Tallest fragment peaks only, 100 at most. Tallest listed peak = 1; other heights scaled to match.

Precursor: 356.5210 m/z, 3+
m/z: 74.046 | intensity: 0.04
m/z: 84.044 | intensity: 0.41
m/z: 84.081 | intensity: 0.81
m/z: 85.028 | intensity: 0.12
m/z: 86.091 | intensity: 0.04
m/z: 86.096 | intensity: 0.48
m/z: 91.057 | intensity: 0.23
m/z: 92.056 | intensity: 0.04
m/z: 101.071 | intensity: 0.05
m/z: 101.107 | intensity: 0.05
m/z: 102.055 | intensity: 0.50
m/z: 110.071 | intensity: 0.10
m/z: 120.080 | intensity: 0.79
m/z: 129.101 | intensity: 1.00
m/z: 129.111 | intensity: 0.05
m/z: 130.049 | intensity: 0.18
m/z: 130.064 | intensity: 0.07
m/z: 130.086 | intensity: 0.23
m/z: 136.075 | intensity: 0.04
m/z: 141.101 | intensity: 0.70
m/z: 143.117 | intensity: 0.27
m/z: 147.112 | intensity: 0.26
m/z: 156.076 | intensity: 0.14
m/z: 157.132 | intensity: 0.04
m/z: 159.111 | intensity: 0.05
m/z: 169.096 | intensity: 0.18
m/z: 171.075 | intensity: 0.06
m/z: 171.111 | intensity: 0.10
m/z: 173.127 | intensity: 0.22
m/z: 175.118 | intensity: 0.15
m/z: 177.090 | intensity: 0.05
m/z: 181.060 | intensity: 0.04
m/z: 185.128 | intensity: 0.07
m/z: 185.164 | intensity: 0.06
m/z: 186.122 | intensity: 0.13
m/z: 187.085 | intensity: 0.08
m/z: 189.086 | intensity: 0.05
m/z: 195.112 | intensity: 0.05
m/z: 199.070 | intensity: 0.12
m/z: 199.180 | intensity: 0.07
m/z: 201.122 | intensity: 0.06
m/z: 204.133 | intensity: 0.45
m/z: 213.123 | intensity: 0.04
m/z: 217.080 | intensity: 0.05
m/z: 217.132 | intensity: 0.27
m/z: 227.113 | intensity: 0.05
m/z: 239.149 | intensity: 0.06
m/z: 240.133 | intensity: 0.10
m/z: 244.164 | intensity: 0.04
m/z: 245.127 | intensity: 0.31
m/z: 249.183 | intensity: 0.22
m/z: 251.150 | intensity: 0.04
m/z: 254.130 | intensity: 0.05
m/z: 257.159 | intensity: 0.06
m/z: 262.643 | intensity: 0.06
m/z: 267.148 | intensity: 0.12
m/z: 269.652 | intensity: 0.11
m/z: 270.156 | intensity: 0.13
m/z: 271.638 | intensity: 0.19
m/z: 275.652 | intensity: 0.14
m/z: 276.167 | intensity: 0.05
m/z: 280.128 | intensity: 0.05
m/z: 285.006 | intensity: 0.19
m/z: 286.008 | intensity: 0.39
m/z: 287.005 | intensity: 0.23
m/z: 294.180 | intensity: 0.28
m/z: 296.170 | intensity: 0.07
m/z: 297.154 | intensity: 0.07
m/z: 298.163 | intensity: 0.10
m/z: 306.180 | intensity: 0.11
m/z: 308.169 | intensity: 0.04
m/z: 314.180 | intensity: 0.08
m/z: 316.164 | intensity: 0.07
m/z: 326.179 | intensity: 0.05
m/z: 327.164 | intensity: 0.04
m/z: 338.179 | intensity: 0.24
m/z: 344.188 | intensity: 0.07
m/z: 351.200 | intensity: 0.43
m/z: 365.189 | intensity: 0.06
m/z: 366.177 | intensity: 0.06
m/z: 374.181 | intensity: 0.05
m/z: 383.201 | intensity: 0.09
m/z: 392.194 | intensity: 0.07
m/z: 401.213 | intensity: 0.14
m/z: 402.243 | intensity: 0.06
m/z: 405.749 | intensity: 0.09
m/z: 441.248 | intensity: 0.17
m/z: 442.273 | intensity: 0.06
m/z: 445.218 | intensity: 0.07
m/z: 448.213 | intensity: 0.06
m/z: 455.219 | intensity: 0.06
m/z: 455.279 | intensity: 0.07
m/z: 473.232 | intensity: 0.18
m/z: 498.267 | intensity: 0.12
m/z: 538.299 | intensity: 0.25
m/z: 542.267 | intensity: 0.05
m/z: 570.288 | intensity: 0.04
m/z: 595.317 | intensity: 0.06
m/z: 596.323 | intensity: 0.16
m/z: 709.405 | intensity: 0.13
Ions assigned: y1 = 147.112, y2 = 294.180, y3 = 441.248, y4 = 538.299, y4^2 = 269.652, b1 = 186.122, b2 = 314.180, b3 = 401.213, y1-H2O = 129.101, y1-NH3 = 130.086, y2-H2O = 276.167, b2-H2O = 296.170, b2-NH3 = 297.154, b3-H2O = 383.201, Imm-E-H2O = 84.044, Imm-K-NH3 = 84.081, Imm-Q = 101.071, Imm-K = 101.107, Imm-E = 102.055, Imm-F = 120.080
Proposed sequence: (cam)-KQSEPFFK
Probability: 45%
Competing matches: K(cam)QSEPFFK [15%]
Neutral mass: 1066.541 Da

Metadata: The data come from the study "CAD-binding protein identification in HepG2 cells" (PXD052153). The analysed material came from Homo sapiens. Experimental condition: strain: HepG2; material: cell lysate; genotype: stable expression of FLAG-tagged CAD; treatment: pull-down with bait FLAG-CAD; extract: anti-FLAG M2 affinity purification, on-bead tryptic digest. Enzyme used for proteolysis: trypsin. Measured on Q Exactive (HCD).